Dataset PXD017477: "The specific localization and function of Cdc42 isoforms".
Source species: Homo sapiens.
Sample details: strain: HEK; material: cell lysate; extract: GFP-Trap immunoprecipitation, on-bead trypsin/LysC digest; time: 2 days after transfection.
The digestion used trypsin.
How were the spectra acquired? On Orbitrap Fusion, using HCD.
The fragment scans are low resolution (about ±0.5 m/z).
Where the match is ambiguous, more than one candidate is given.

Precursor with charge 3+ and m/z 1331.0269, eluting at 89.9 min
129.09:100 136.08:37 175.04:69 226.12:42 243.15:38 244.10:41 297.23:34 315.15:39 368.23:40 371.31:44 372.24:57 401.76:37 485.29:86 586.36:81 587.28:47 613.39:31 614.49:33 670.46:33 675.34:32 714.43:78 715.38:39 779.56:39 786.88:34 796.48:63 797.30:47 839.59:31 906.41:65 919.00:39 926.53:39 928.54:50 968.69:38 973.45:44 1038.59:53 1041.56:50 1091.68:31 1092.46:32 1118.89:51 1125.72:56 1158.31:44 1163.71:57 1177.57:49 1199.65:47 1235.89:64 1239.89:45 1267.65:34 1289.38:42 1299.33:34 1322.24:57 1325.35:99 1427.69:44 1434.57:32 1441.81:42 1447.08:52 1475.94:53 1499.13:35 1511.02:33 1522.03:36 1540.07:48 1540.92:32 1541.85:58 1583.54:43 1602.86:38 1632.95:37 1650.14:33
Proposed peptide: KEIIQDVTLHDLDVANARPQGGQDILSMMGQLMKPK isolated at M+1 (confidence 0.35); KEIIQ(+0.98)DVTLHDLDVANARPQGGQDILSMMGQLMKPK (confidence 0.20); something unlisted (confidence 0.45)
Either deamidation, or the instrument picked a heavier isotope.
Measured neutral mass: 3990.059 Da (M+1 peak)
Ions assigned (top candidate): y2+ (244.10) | y3+ (372.24) | y23++ (1235.89) | y27++ (1475.94) | b3+ (371.31) | b10+ (1177.57) | b31+++ (1125.72) | y1-H2O+ (129.09) | y2-H2O+ (226.12) | y4-H2O+ (485.29)